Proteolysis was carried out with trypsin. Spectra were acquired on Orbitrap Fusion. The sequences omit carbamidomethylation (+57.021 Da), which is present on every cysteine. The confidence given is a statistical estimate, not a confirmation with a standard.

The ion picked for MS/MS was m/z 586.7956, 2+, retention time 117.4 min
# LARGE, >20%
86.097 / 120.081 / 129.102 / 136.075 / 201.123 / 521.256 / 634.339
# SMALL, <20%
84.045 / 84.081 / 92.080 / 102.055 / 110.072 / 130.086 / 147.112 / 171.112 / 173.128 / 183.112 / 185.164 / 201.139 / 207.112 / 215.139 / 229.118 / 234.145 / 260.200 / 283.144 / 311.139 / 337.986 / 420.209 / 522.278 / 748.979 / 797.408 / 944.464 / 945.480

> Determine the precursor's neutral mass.
The neutral mass is 1171.577 Da, from (m/z − 1.00728) × 2.

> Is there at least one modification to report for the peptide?
The answer is no.

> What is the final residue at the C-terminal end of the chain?
K, that is, lysine.

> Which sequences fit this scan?
DIFYITGESK, 0.99

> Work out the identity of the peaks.
84.05 = Imm-E-H2O, 84.08 = Imm-K-NH3, 86.10 = Imm-L/I, 102.06 = Imm-E, 120.08 = Imm-F, 129.10 = y1-H2O, 130.09 = y1-NH3, 136.08 = Imm-Y, 147.11 = y1, 201.12 = a2, 215.14 = internal IT, 229.12 = b2, 234.15 = y2, 283.14 = internal FY-CO, 311.14 = internal FY, 420.21 = y4, 521.26 = y5, 634.34 = y6, 797.41 = y7, 944.46 = y8